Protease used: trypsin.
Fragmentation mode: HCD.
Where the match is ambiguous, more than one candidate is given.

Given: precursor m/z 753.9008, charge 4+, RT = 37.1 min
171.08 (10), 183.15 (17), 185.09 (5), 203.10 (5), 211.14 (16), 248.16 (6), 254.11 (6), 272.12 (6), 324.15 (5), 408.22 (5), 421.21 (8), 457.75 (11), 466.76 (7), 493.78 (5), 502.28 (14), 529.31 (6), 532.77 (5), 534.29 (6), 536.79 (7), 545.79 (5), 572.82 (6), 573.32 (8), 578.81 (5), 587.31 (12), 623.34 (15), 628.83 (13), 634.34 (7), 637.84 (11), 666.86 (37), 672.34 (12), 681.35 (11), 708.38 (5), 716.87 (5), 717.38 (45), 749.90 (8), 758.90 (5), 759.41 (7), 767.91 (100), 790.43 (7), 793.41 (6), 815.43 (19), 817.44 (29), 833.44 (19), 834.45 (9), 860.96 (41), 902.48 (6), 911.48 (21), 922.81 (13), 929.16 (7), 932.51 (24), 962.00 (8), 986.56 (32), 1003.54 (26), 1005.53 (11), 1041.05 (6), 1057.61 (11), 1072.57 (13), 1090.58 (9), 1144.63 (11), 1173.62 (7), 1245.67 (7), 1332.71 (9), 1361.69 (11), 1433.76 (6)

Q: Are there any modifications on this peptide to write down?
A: The answer is no.

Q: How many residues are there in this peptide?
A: The peptide has 30 residues.

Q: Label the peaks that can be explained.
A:
ion	m/z
y2 +TK	248.16
y6	634.34
y9 +PVR	986.56
y9++	493.78
y10 +A	1057.61
y10++	529.31
y11 +S	1144.63
y11++	572.82
y12 +T	1245.67
y12++	623.34
y13 +S	1332.71
y13++	666.86
y14 +T	1433.76
y14++	717.38
y15++ +T	767.91
y16++ +V	817.44
y17++ +S	860.96
y18++ +T	911.48
y19++ +T	962.00
y20++ +S	1005.53
y27+++	902.48
b2 +LP	211.14
b5 +PPE	534.29
b8 +PTT	833.44
b9 +V	932.51
b10 +A	1003.54
b11 +S	1090.58
y14-H2O++	708.38
y15-H2O++	758.90
b8-H2O	815.43
b11-H2O	1072.57
b12-H2O	1173.62
b14-H2O	1361.69
a2	183.15
internal TT-H2O	185.09
internal TT	203.10
internal PPE	324.15
internal PPPE	421.21
y11++ M+1	573.32
y15-H2O++ M+1	759.41

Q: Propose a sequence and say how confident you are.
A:
1. LPPPEPTTVASTTSVTTSTSAPVRPTSTTK, probability 0.95

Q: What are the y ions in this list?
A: y2, y6, y9, y10, y11, y12, y13, y14, y15, y16, y17, y18, y19, y20 and y27.

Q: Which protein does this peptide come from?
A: Ly6/PLAUR domain-containing protein 3 (LYPD3, O95274), residues 241 to 270.

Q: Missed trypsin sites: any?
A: Zero.

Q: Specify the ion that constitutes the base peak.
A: That's y15++ at m/z 767.91, in other words the last 15 residues (TTSTSAPVRPTSTTK), charge 2+.